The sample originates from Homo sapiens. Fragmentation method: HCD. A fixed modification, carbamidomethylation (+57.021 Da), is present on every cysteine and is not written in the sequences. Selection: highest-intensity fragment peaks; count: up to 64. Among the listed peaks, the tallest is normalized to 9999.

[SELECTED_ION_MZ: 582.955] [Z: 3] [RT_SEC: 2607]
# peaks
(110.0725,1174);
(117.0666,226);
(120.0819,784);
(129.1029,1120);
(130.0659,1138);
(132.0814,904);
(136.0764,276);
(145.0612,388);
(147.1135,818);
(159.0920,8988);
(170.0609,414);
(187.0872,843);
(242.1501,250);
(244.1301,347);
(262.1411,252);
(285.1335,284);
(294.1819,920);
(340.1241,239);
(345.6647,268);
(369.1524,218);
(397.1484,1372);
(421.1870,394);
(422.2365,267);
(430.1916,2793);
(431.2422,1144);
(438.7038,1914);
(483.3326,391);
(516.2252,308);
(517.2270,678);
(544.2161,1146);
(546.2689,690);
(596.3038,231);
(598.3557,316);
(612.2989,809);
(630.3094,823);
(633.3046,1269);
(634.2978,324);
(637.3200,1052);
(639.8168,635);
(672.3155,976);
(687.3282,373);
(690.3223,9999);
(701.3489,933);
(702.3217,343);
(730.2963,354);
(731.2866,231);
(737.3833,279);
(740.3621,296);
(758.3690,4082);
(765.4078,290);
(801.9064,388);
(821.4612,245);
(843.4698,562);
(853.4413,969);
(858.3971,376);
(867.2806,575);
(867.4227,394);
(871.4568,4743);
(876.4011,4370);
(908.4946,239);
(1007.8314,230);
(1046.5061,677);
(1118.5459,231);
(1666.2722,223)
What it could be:
#1 GSEDKLAGLWGSDHFK, very strong, 99%
PTMs: none
Formula: C78H115N21O25
Monoisotopic mass: 1745.8373 Da
Measured neutral mass: 1745.843 Da
Stretches of unproven order: G1-S2, D4-K5
Labelled peaks: immonium H 110.0725; a(2) 117.0666; immonium F 120.0819; y(1)-H2O 129.1029; b(2) 145.0612; y(1) 147.1135; immonium W 159.0920; int. LAG 242.1501; int. DK 244.1301; int. HF 285.1335; y(2) 294.1819; int. SDH 340.1241; y(6)^2 345.6647; int. GSDH 397.1484; y(7)-NH3^2 430.1916; y(3) 431.2422; y(7)^2 438.7038; b(5) 517.2270; y(4) 546.2689; b(6)-H2O 612.2989; b(6) 630.3094; y(5) 633.3046; y(6)-H2O 672.3155; y(6) 690.3223; b(7) 701.3489; y(13)^2 737.3833; b(8)-H2O 740.3621; b(8) 758.3690; y(14)^2 801.9064; b(9)-H2O 853.4413; y(7)-H2O 858.3971; b(9) 871.4568; y(7) 876.4011; y(9) 1046.5061